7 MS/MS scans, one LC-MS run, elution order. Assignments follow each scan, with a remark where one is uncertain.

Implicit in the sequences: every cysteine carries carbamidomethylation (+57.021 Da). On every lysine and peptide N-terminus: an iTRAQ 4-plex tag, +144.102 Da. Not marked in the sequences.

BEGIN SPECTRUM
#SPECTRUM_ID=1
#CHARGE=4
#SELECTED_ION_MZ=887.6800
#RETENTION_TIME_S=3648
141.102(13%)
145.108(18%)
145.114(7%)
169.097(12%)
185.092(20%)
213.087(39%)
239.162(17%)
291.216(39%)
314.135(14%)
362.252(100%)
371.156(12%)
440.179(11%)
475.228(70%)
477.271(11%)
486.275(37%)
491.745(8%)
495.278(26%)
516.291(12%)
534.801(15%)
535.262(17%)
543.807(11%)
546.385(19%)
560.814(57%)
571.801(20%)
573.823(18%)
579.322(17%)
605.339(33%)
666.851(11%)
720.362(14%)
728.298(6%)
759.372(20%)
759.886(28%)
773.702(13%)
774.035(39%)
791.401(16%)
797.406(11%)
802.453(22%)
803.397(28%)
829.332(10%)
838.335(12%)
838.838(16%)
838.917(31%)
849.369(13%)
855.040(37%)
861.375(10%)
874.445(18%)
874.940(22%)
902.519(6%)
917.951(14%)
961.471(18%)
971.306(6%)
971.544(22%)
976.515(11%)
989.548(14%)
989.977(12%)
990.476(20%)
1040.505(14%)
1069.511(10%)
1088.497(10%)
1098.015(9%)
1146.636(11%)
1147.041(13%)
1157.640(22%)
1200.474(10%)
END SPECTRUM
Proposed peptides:
#1 KLSS[Phospho]SESPAPDTGSSAASGEADTSRPGTQQK with an M+1 precursor, probability 0.25
#2 KLS[Phospho]SSESPAPDTGSSAASGEADTSRPGTQQK with an M+1 precursor, probability 0.25
#3 KLSSSES[Phospho]PAPDTGSSAASGEADTSRPGTQQK with an M+1 precursor, probability 0.25
#4 KLSSS[Phospho]ESPAPDTGSSAASGEADTSRPGTQQK with an M+1 precursor, probability 0.20
Observed mass: 3546.691 Da (M+1 peak)
Marked peaks (best match):
- y1, 291.216
- y6, 802.453
- y9, 1146.636
- y9^2+, 573.823
- y11^2+, 666.851
- y13^2+, 759.886
- y14^2+, 803.397
- y15^2+, 838.917
- y16^2+, 874.445
- y17^2+, 917.951
- y18^2+, 961.471
- y19^2+, 989.977
- y20^2+, 1040.505
- y21^2+, 1098.015
- b6-98, 902.519
- b6-18^2+, 491.745
- b7-98, 989.548
- b7-18, 1069.511
- b7-98^2+, 495.278
- b7-18^2+, 535.262
- b8-98^2+, 543.807
- b9-98, 1157.640
- b9-98^2+, 579.322
- int ESP, 314.135
- int PDTG, 371.156
- whole tag, 145.108
- y16^2+ isotope, 874.940
- y19^2+ isotope, 990.476

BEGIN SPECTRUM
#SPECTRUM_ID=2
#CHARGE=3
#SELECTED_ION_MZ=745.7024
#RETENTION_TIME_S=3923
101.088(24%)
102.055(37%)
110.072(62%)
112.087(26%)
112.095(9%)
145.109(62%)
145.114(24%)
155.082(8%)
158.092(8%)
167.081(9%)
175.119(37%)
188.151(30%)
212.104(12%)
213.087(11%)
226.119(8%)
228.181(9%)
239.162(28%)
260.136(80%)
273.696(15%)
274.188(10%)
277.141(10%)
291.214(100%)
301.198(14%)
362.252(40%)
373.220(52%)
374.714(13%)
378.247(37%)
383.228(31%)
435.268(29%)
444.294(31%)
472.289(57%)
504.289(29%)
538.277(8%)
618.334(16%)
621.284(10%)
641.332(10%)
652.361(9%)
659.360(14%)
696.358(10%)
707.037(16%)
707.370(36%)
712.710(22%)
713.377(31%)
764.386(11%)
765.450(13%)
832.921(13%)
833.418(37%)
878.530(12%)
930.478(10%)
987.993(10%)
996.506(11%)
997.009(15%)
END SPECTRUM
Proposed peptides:
#1 DLVHRLPGGNNSNNS[Phospho]GSK with an M+1 precursor, probability 0.95
Mods: phosphorylation on S15
Calculated monoisotopic mass: 2233.0844 Da
Explained intensity: 62%
Observed mass: 2234.085 Da (M+1 peak)
Marked peaks:
- y1, 291.214
- y2, 378.247
- y3, 435.268
- y17^2+, 987.993
- b1, 260.136
- b2, 373.220
- b3, 472.289
- b5, 765.450
- b5^2+, 383.228
- b6, 878.530
- b11^2+, 659.360
- y1-17, 274.188
- y4-98, 504.289
- y5-98, 618.334
- y14-98^2+, 764.386
- y15-98^2+, 832.921
- b5-17^2+, 374.714
- a3, 444.294
- p-98^3+, 712.710
- int PG, 155.082
- int PGG, 212.104
- immonium H, 110.072
- immonium R-17, 112.087
- whole tag, 145.109
- y15-98^2+ isotope, 833.418

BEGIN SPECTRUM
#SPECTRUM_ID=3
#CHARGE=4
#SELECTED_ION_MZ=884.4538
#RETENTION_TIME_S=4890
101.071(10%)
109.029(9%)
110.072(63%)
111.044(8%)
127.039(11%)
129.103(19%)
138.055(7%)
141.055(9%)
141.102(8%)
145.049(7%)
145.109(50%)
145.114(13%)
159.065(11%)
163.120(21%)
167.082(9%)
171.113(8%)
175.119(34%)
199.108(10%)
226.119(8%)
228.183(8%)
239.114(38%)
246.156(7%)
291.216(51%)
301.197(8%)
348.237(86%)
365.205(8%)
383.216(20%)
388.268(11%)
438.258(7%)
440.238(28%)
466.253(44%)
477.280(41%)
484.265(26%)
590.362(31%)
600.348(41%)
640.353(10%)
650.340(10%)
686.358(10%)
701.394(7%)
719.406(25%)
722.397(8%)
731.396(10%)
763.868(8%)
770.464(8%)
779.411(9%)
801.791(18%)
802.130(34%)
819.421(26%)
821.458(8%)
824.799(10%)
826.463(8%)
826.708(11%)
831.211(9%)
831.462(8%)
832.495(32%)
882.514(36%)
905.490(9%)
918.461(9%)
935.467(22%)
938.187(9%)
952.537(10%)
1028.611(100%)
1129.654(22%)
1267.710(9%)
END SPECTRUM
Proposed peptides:
#1 THTPS[Phospho]PTSPKSNS[Phospho]PQKHTPVLELEGK with an M+1 precursor, probability 0.55
#2 THTPSPTS[Phospho]PKSNS[Phospho]PQKHTPVLELEGK with an M+1 precursor, probability 0.20
#3 THTPS[Phospho]PTSPKS[Phospho]NSPQKHTPVLELEGK with an M+1 precursor, probability 0.05
#4 anything else, probability 0.20
Observed mass: 3533.786 Da (M+1 peak)
Marked peaks (best match):
- y1, 291.216
- y2, 348.237
- y3, 477.280
- y4, 590.362
- y5, 719.406
- y6, 832.495
- y8, 1028.611
- y9, 1129.654
- y13^2+, 882.514
- b1, 246.156
- b2, 383.216
- b3, 484.265
- y5-18, 701.394
- b2-18, 365.205
- b3-18, 466.253
- b5-98, 650.340
- b8-98, 935.467
- int TP-28, 171.113
- int TP, 199.108
- int PQ, 226.119
- int HT, 239.114
- immonium Q, 101.071
- immonium H, 110.072
- whole tag, 145.109

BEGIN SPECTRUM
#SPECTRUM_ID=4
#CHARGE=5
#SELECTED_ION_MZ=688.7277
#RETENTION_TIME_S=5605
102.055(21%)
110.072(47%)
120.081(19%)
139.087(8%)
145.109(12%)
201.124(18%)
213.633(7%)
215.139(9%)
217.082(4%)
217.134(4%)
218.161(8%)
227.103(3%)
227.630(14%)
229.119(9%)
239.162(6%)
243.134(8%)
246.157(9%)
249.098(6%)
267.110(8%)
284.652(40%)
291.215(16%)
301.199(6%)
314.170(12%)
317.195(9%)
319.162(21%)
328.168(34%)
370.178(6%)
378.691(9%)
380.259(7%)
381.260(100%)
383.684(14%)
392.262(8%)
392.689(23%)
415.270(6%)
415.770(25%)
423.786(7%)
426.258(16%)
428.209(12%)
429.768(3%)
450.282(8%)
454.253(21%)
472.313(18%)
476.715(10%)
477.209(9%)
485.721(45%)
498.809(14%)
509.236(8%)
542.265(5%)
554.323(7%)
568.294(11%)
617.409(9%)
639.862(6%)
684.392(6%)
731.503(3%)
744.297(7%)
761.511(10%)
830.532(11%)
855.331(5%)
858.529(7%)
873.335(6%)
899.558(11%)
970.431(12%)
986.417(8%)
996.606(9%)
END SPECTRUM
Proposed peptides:
#1 TAHNSEADLEESFNEHELEPSS[Phospho]PKTK with an M+1 precursor, probability 0.95
Mods: phosphorylation on S22
Calculated monoisotopic mass: 3437.5990 Da
Explained intensity: 76%
Observed mass: 3438.602 Da (M+1 peak)
Marked peaks:
- y1, 291.215
- y2, 392.262
- y4, 761.511
- y4^2+, 381.260
- b1, 246.157
- b2, 317.195
- b3, 454.253
- b3^2+, 227.630
- b4, 568.294
- b4^2+, 284.652
- b5^2+, 328.168
- b6^2+, 392.689
- b7^2+, 428.209
- b8, 970.431
- b8^2+, 485.721
- b9^2+, 542.265
- y5-98, 830.532
- y5-98^2+, 415.770
- b5-18^2+, 319.162
- b6-18^2+, 383.684
- b8-18^2+, 476.715
- b8-17^2+, 477.209
- a1, 218.161
- a3, 426.258
- int DL-28, 201.124
- int LE-28, 215.139
- int SE, 217.082
- int EP, 227.103
- int DL, 229.119
- int LE, 243.134
- int EH-18, 249.098
- int EH, 267.110
- int EHEL, 509.236
- immonium E, 102.055
- immonium H, 110.072
- immonium F, 120.081
- whole tag, 145.109

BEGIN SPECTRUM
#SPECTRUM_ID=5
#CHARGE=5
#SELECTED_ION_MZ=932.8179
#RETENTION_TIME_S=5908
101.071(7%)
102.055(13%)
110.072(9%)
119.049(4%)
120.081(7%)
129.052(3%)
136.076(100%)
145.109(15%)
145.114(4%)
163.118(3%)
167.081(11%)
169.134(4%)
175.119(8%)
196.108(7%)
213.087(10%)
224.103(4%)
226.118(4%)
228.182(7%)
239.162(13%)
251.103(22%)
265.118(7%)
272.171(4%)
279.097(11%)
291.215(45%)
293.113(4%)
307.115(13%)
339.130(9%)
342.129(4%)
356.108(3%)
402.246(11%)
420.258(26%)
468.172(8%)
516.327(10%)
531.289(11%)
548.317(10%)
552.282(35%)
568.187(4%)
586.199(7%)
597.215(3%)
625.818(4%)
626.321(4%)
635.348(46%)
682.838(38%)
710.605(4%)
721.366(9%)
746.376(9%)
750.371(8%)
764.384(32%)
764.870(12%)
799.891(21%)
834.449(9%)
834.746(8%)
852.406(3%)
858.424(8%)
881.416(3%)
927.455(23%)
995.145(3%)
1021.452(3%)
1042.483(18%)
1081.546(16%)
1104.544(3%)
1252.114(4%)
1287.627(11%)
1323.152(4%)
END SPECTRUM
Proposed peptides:
#1 DSGGKTPGDFNYAYQKPEN[Deamidated]AAGS[Phospho]PDEEDYDYESQEK with an M+1 precursor, probability 0.70
#2 DSGGKTPGDFNYAYQKPENAAGS[Phospho]PDEEDYDYESQEK with an M+2 precursor, probability 0.15
#3 anything else, probability 0.15
Observed mass: 4659.053 Da (M+1 peak)
Marked peaks (best match):
- y1, 291.215
- y2, 420.258
- y3, 548.317
- y4, 635.348
- y5, 764.384
- y6, 927.455
- y7, 1042.483
- b6, 834.449
- b9^2+, 552.282
- b10^2+, 625.818
- b11^2+, 682.838
- b13^2+, 799.891
- b14^2+, 881.416
- b16^2+, 1081.546
- b16^3+, 721.366
- b19^2+, 1252.114
- b20^2+, 1287.627
- b21^2+, 1323.152
- y2-18, 402.246
- y3-17, 531.289
- y5-18, 746.376
- int PD, 213.087
- int DY-28, 251.103
- int YE-28, 265.118
- int DY, 279.097
- int YE, 293.113
- int PEN[Deamidated], 342.129
- int PDEED, 586.199
- immonium Q, 101.071
- immonium E, 102.055
- immonium F, 120.081
- immonium Y, 136.076
- whole tag, 145.109
- b10^2+ isotope, 626.321

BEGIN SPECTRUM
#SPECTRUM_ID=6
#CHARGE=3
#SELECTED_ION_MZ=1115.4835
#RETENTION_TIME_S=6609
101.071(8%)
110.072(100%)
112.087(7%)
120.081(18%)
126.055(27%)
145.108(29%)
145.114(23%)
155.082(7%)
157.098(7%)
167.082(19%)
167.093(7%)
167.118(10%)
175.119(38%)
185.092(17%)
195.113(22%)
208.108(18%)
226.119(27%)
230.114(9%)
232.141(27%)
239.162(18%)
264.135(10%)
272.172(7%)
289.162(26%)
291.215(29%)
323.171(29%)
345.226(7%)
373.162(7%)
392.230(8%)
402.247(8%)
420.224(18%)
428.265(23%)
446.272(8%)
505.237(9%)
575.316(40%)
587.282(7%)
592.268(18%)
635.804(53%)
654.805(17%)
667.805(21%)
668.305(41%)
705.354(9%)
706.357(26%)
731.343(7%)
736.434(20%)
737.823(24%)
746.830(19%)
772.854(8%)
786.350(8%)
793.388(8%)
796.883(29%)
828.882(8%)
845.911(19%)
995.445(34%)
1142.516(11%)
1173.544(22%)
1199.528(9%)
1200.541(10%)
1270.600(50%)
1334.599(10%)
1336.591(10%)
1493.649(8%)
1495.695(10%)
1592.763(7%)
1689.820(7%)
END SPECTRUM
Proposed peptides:
#1 SLTEMSSDFGHSS[Phospho]PPPQPPSM[Oxidation]NSLSSENR with an M+1 precursor, probability 0.75
#2 SLTEMSSDFGHS[Phospho]SPPPQPPSM[Oxidation]NSLSSENR with an M+1 precursor, probability 0.25
Observed mass: 3343.429 Da (M+1 peak)
Marked peaks (best match):
- y1, 175.119
- y2, 289.162
- y4, 505.237
- y5, 592.268
- y6, 705.354
- y12, 1334.599
- y12^2+, 667.805
- y15^2+, 828.882
- b1, 232.141
- b2, 345.226
- b3, 446.272
- b4, 575.316
- b5, 706.357
- b6, 793.388
- b8, 995.445
- b9, 1142.516
- b10, 1199.528
- b11, 1336.591
- y11-64, 1173.544
- y12-64, 1270.600
- y12-64^2+, 635.804
- y15-64, 1592.763
- y15-64^2+, 796.883
- y16-64, 1689.820
- b3-18, 428.265
- b13-98^2+, 746.830
- int PPQ, 323.171
- int PPPQ, 420.224
- immonium Q, 101.071
- immonium H, 110.072
- immonium R-17, 112.087
- immonium F, 120.081
- whole tag, 145.108
- y12^2+ isotope, 668.305
- b10 isotope, 1200.541

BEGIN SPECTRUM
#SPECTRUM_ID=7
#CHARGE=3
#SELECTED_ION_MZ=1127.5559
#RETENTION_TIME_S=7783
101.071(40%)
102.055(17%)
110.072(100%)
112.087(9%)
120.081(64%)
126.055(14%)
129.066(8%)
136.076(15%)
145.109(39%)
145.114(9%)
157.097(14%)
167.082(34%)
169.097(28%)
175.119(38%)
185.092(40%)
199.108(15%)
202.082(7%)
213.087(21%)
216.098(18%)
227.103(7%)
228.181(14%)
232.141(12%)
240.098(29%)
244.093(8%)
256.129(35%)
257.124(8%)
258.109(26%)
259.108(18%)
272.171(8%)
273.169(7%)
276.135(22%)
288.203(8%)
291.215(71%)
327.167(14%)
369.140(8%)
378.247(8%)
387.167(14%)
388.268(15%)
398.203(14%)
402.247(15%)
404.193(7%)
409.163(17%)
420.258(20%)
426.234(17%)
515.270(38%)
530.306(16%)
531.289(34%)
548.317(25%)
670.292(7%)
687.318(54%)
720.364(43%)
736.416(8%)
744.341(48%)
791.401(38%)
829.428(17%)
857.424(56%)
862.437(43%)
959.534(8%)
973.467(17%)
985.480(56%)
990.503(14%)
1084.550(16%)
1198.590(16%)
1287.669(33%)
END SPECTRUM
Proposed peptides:
#1 QGGQGDGIQVNSQFQQEFPSLQAAGDQEK with an M+1 precursor, probability 0.85
#2 anything else, probability 0.15
Mods: only the fixed ones
Calculated monoisotopic mass: 3378.6320 Da
Explained intensity: 70%
Observed mass: 3379.646 Da (M+1 peak)
Marked peaks:
- y1, 291.215
- y2, 420.258
- y3, 548.317
- y5, 720.364
- y6, 791.401
- y7, 862.437
- y8, 990.503
- y11, 1287.669
- b1, 273.169
- b4, 515.270
- b6, 687.318
- b7, 744.341
- b8, 857.424
- b9, 985.480
- b10, 1084.550
- b11, 1198.590
- y2-18, 402.247
- y3-18, 530.306
- y3-17, 531.289
- y8-17, 973.467
- b6-17, 670.292
- a8, 829.428
- int AG, 129.066
- int PS-28, 157.097
- int PS-18, 167.082
- int PS, 185.092
- int NS, 202.082
- int SQ, 216.098
- int QE-18, 240.098
- int DQ, 244.093
- int QQ, 257.124
- int QE, 258.109
- int QF, 276.135
- int QFQ, 404.193
- int PSLQ, 426.234
- immonium Q, 101.071
- immonium E, 102.055
- immonium F, 120.081
- whole tag, 145.109

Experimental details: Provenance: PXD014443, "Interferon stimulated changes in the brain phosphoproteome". Sample organism: Mus musculus. Recorded for this sample: material: primary astrocytes; extract: singly phosphorylated peptides; fraction: 2. Proteins were proteolysed with trypsin. These spectra were measured on Q Exactive.